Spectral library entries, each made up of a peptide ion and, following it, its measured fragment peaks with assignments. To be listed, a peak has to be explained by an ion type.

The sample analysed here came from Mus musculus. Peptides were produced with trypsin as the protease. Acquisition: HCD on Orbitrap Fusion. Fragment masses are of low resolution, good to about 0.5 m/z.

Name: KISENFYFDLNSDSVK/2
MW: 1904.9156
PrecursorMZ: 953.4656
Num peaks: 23
129.06 100 y1-H2O
136.05 16 imm(Y)
147.11 28 y1
228.16 12 y2-H2O
242.12 17 b2
246.23 12 y2
301.16 11 a3
329.25 15 b3
333.20 19 y3
440.32 10 b4-H2O
458.23 15 b4
535.29 21 y5
555.34 14 b5-NH3
649.30 15 y6
762.42 32 y7
865.48 18 b7-NH3
877.46 19 y8
944.70 69 precursor-H2O++
1024.55 47 y9
1187.60 41 y10
1334.64 25 y11
1335.64 16 y11 13C
1448.72 10 y12
Conf.: 99%

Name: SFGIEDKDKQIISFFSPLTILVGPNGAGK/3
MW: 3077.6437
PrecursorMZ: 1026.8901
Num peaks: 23
129.11 46 y1-H2O
207.13 43 a2
235.15 37 b2
292.13 38 b3
314.25 23 y4-H2O
332.16 26 y4
511.13 30 b9++
543.31 44 y6
600.35 100 y7
601.40 34 y7 13C
699.36 64 y8
795.39 26 y9-NH3
812.57 48 y9
922.15 48 b16++
925.60 42 y10
926.46 30 y10 13C
1077.81 42 b19++
1190.67 47 b21++
1236.79 85 y13
1237.75 50 y13 13C
1323.80 48 y14
1324.95 37 y14 13C
1374.74 30 b12
Conf.: 99%

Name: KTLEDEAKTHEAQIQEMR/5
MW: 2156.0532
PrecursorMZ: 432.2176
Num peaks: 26
158.08 26 y1-NH3
175.12 72 y1
213.17 12 b2-NH3
289.15 16 y2-NH3
306.21 85 y2
417.24 26 y3-H2O
435.22 100 y3
452.11 45 b12+++
457.64 27 y11+++
494.89 39 b13+++
546.30 100 y4-NH3
547.27 31 y4-NH3 13C
563.33 34 y4
568.54 20 b10-H2O++
577.51 38 b10++
641.65 14 b11++
668.61 20 b12-H2O++
677.51 67 b12++
686.05 14 y11++
716.36 14 b6
741.63 35 b13++
787.31 9 b7 or y6-NH3
834.47 3 y14-H2O++
1124.60 4 y9-NH3
1225.51 3 y10-NH3
1353.80 3 b12
Conf.: 99%

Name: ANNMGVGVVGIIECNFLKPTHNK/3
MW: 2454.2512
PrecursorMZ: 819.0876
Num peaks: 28
120.22 10 imm(F)
129.13 31 y1-H2O
186.11 37 b2
261.17 14 y2
283.15 13 b3-NH3
300.16 44 b3
398.28 19 y3
431.18 10 b4
471.23 11 b5-NH3
570.29 14 b6-NH3
596.37 49 y5
597.38 14 y5 13C
666.18 9 y11++
722.59 17 y12++
724.51 19 y6
727.48 15 b15-H2O++
807.39 31 y14++
857.16 56 y15++
935.31 100 y17++
984.79 23 y18++
1013.31 87 y19++
1020.74 12 b20-H2O++
1078.84 18 y20++
1135.84 15 y21++
1330.70 20 y11
1331.68 16 y11 13C
1443.77 12 y12
1444.76 9 y12 13C
Conf.: 99%

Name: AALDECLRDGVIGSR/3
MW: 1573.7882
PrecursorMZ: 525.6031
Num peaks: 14
143.09 14 b2
175.14 34 y1
245.15 11 y2-NH3
262.10 14 y2
319.19 6 y3
472.35 10 a5 or y13-H2O+++
538.29 11 y10++
588.36 14 y6
602.73 33 y11++
660.51 100 y12++
717.09 93 y13++
752.71 23 y14++
1044.60 2 b10
1143.59 3 b11
Conf.: 99%